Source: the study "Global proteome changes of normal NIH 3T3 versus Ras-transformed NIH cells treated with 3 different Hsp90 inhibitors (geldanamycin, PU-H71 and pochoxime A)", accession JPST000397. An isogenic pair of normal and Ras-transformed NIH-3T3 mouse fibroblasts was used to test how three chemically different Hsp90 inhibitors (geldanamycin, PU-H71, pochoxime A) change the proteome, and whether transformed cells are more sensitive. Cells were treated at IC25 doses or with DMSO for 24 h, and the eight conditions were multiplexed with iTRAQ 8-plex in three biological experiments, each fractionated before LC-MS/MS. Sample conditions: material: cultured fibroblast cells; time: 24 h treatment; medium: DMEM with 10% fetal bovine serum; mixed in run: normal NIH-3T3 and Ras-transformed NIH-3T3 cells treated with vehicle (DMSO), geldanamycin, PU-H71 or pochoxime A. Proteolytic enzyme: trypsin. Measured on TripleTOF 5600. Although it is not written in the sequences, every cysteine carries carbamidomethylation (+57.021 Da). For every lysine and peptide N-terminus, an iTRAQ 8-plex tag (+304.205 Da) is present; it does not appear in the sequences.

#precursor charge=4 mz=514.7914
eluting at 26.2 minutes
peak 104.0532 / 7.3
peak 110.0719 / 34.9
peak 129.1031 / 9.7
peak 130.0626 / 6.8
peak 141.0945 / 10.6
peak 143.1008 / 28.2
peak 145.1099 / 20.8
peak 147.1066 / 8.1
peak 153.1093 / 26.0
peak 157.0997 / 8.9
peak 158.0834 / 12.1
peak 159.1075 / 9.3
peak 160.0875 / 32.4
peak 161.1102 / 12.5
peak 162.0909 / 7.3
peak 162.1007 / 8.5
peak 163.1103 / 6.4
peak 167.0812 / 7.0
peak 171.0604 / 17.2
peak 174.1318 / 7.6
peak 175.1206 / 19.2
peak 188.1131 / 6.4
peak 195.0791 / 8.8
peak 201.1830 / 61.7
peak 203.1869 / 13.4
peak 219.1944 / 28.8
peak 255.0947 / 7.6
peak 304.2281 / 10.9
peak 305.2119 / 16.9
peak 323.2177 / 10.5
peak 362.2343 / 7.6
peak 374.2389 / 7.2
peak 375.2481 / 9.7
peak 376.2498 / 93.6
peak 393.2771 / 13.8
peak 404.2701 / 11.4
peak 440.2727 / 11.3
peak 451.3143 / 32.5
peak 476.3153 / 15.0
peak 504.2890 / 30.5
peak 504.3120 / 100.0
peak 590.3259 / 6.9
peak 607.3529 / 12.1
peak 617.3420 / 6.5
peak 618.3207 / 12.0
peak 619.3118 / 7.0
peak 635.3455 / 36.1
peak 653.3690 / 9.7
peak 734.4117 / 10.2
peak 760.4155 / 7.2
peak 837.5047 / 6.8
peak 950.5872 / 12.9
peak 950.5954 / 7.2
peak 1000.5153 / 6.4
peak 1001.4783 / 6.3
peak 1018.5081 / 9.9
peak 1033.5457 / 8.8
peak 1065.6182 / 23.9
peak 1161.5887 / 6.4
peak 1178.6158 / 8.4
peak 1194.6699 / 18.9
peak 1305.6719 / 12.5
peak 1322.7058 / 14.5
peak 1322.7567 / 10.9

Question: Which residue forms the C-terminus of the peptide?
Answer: Arginine, symbol R.

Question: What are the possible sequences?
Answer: AQMVQEDLEKTR
Estimated confidence: 0.99
Also possible: nothing close

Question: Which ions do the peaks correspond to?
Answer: 104.0532: imm(M), 175.1206: y1, 305.2119: whole tag, 376.2498: b1, 476.3153: a2, 504.3120: b2, 607.3529: a3, 617.3420: b3-H2O, 618.3207: b3-NH3, 635.3455: b3, 734.4117: b4, 837.5047: y4, 950.5954: y5, 1065.6182: y6, 1194.6699: y7, 1305.6719: y8-NH3, 1322.7058: y8

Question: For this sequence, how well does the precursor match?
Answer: Error +5.9 ppm vs. calculated m/z 514.7884.

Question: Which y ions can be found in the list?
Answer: y1, y4, y5, y6, y7 and y8.

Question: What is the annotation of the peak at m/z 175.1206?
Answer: The peak at m/z 175.1206 is the ion y1, which here means the last residue (R), charge 1+.

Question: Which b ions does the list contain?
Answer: b1, b2, b3 and b4.